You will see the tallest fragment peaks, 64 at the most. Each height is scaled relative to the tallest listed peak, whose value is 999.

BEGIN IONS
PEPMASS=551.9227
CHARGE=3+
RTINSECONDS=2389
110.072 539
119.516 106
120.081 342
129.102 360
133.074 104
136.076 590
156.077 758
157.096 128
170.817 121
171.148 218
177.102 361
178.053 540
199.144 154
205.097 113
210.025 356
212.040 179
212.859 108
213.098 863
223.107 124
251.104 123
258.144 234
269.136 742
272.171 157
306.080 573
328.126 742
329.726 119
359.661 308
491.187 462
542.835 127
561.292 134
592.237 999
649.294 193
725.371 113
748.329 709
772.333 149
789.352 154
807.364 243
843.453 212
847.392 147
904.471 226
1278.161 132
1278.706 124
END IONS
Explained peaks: y1 (156.077); y2 (213.098); y3 (328.126); y4 (491.187); y5 (592.237); y7 (748.329); y8 (847.392); b2 (251.104); b6 (649.294); b8 (807.364); b8-H2O (789.352); a2 (223.107); internal VG-CO (129.102); internal VG (157.096); internal VSA (258.144); imm(H) (110.072); imm(Y) (136.076)
Rank 1: YSQGNVSAVGVTYDGH
Conf.: 99%
PTMs: none | Elemental formula: C71H104N20O26 | Monoisotopic mass: 1652.7431 Da | Cleavages seen: 9 of 15 | Order not fixed by the main ion series: Y1-S2, Q3-V6, S7-A8, G10-V11

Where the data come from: The digestion used trypsin. Spectra were recorded on Q Exactive using HCD fragmentation.